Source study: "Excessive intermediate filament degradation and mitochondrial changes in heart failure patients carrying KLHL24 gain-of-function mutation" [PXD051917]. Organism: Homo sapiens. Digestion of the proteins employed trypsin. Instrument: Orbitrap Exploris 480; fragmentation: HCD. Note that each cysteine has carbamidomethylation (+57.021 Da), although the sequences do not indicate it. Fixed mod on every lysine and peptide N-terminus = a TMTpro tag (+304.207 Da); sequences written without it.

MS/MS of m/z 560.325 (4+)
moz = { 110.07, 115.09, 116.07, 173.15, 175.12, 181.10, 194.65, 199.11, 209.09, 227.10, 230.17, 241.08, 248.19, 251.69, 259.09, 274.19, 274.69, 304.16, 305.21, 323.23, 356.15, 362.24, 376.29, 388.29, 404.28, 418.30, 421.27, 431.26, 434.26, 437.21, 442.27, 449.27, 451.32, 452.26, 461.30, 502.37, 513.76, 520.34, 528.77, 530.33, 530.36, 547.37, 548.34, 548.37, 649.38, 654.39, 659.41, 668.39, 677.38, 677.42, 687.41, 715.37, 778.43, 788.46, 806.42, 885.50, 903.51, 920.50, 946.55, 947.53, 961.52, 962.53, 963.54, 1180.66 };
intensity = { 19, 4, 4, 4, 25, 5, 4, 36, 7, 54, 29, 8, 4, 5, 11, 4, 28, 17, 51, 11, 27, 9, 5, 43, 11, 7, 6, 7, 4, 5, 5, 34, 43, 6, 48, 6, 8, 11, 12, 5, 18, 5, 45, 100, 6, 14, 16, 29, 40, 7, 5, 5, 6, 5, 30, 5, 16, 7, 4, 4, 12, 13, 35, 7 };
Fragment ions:
| m/z | ion |
|---|---|
| 451.32 | y1 |
| 548.37 | y2 |
| 274.69 | y2++ |
| 677.42 | y3 |
| 903.51 | y5 |
| 452.26 | y5++ |
| 362.24 | b1 |
| 449.27 | b2 |
| 548.34 | b3 |
| 677.38 | b4 |
| 806.42 | b5 |
| 668.39 | b7++ |
| 530.36 | y2-H2O |
| 659.41 | y3-H2O |
| 885.50 | y5-H2O |
| 431.26 | b2-H2O |
| 530.33 | b3-H2O |
| 421.27 | a2 |
| 520.34 | a3 |
| 649.38 | a4 |
| 778.43 | a5 |
| 199.11 | int(EP-CO) |
| 209.09 | int(EP-H2O) |
| 227.10 | int(EP) |
| 241.08 | int(EE-H2O) |
| 259.09 | int(EE) |
| 356.15 | int(EEP) |
| 305.21 | tag ion |
Proposed peptides:
1. GSVEEPKPEEPK	99%
Mods: only the fixed ones | Theoretical neutral mass: 2237.2725 Da | Matched intensity: 62% | Bonds covered: 9 of 11 | Protein match: A-kinase anchor protein 12 (AKAP12, Q02952) | Position in protein: 659-670 | Protein's organism: Homo sapiens | Stretches of unproven order: P6-K7, P8-E9